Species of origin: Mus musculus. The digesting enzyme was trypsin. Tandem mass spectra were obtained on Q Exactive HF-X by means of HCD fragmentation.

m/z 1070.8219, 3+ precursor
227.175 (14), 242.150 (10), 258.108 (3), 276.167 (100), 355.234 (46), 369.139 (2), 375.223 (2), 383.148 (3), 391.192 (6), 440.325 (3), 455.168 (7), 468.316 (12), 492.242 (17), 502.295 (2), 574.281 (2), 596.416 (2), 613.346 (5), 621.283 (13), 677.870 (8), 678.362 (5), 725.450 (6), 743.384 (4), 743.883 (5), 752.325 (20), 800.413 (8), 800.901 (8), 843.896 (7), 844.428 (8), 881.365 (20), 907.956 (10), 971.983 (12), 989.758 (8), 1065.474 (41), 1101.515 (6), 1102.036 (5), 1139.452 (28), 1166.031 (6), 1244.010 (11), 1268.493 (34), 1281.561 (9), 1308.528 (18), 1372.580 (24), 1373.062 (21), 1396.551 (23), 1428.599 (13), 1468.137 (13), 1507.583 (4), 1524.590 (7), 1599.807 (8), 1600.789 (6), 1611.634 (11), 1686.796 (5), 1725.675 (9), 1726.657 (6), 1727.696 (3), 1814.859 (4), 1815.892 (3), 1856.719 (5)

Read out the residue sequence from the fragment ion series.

The precursor is at m/z 1070.8219, its charge is 3+, and its neutral mass is 3209.444 Da.

y series | from C-terminus | start H2O + H+ (19.018):
y2 276.167: +257.149 = perhaps E + K, or R + T (order unknown)
y3 391.192: +115.025 = D
y4 492.242: +101.050 = T
y5 621.283: +129.041 = E
y6 752.325: +131.042 = M
y7 881.365: +129.040 = E
y9 1139.452: +258.087 = possibly E + E
y10 1268.493: +129.041 = E
y11 1396.551: +128.058 = Q
y12 1524.590: +128.039 = Q
y13 1611.634: +87.044 = S
y14 1725.675: +114.041 = N
y15 1856.719: +131.044 = M
Delta mass, final y ion to intact peptide (MH+): 1353.73 = a gap of unknown composition

b ladder, starting at 1.007 for a proton, read from the N-terminus:
b2 227.175: +226.168 = possibly L/I + L/I
b3 355.234: +128.059 = Q
b4 468.316: +113.082 = L/I
b5 596.416: +128.100 = K
b6 725.450: +129.034 = E
b? 1599.807: +874.357 = a gap of unknown composition

The complement of y 1856.719 lies 629.29 from b 725.450: a gap of unknown composition

Together the steps give [gap 226.168]QLKE[gap 629.29]MNSQQE[gap 258.087]EMETD[gap 257.149], with each open stretch written as its mass. Any L could be I.

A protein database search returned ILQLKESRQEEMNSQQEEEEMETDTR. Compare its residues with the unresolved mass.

IL weighs 226.168, for the gap of 226.168.
SRQEE weighs 629.277, for the gap of 629.29.
EE weighs 258.085, for the gap of 258.087.
TR weighs 257.149, for the gap of 257.149.
Total: 3209.445 Da calculated, 3209.444 Da from the precursor.

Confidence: secure, 99%
Fragment annotation: 276.167 [y2 +TR], 391.192 [y3 +D], 492.242 [y4 +T], 621.283 [y5 +E], 752.325 [y6 +M], 881.365 [y7 +E], 1139.452 [y9 +EE], 1268.493 [y10 +E], 1396.551 [y11 +Q], 1524.590 [y12 +Q], 1611.634 [y13 +S], 1725.675 [y14 +N], 1856.719 [y15 +M], 1428.599 [y23^2], 227.175 [b2 +IL], 355.234 [b3 +Q], 468.316 [b4 +L], 596.416 [b5 +K], 725.450 [b6 +E], 613.346 [b10^2], 677.870 [b11^2 +E], 743.384 [b12^2 +M], 1599.807 [b13 +N], 800.413 [b13^2], 907.956 [b15^2 +SQ], 971.983 [b16^2 +Q], 1468.137 [b24^2], 1507.583 [y12-NH3], 440.325 [a4], 242.150 [int LQ], 258.108 [int QE], 743.883 [b12^2 iso1]